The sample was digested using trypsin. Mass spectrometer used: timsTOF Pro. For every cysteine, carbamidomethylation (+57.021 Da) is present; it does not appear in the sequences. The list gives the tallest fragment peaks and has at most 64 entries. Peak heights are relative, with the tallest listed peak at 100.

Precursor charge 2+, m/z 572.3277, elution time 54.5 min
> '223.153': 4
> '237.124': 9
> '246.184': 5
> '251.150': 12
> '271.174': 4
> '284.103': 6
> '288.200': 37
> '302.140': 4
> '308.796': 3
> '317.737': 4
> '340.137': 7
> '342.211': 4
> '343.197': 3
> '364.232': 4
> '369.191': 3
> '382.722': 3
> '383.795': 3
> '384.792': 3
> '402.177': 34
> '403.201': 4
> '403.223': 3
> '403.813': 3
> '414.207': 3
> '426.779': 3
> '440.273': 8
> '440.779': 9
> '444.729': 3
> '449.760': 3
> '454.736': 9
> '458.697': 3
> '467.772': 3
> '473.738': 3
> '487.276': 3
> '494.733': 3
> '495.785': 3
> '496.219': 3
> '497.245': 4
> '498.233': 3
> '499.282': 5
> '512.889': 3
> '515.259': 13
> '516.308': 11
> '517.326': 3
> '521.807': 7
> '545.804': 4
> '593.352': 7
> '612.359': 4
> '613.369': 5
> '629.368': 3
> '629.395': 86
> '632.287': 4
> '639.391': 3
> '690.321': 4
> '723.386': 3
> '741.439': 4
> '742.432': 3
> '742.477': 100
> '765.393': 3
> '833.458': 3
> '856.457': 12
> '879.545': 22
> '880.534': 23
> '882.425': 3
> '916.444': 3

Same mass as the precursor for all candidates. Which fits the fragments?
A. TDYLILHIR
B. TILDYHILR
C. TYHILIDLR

Option C: TYHILIDLR. Number of matched b and y ions: 3 for A, 3 for B and 12 for C.

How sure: 99%
Explained peaks:
223.153: internal-HI-CO
237.124: a2
251.150: internal-HI
271.174: y2-NH3
288.200: y2
364.232: internal-HIL
402.177: b3
403.223: y3
440.273: y7^2
440.779: y7^2 isotope
497.245: b4-H2O
499.282: y4-NH3
515.259: b4
516.308: y4
521.807: y8^2
629.395: y5
741.439: b6
742.477: y6
856.457: b7
879.545: y7